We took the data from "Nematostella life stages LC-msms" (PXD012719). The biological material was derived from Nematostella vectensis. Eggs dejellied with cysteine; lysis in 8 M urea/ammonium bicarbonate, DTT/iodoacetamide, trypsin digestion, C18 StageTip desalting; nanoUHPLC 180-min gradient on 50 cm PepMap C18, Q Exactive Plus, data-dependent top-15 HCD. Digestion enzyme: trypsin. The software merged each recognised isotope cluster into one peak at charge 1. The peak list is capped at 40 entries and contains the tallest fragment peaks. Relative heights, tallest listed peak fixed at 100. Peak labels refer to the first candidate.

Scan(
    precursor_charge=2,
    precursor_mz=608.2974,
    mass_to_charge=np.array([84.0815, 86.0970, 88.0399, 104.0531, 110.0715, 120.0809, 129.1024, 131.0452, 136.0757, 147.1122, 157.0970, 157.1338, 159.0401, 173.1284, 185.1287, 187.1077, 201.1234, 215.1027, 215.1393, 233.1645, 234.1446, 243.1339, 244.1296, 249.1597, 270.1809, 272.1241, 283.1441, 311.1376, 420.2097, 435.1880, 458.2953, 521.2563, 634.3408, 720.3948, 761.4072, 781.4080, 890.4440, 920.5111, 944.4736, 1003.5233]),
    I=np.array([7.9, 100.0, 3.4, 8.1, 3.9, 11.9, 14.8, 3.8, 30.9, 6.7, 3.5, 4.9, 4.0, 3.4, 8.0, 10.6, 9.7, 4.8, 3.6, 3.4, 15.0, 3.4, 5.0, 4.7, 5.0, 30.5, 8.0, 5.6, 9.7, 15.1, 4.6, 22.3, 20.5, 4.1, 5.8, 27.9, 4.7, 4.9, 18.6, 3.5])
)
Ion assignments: [(147.1122, "y1+"), (234.1446, "y2+"), (420.2097, "y4+"), (521.2563, "y5+"), (634.3408, "y6+"), (781.4080, "y7+"), (944.4736, "y8+"), (159.0401, "b1+"), (272.1241, "b2+"), (435.1880, "b3+"), (129.1024, "y1-H2O+"), (131.0452, "a1+"), (244.1296, "a2+"), (215.1393, "internal IT"), (283.1441, "internal YF-CO"), (311.1376, "internal YF"), (84.0815, "immonium K-NH3"), (86.0970, "immonium L/I"), (88.0399, "immonium D"), (120.0809, "immonium F"), (136.0757, "immonium Y")]
ID: (carb)-DIYFITGESK
Confidence in the match: 0.90
Other contenders: -
Modifications: carbamylation on the N-terminus
Chemical formula: C55H82N12O19
Precursor error: -1.4 ppm
Explained intensity: 78%
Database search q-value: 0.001
Neutral mass: 1214.580 Da
Residues whose order the peaks leave open: G7-E8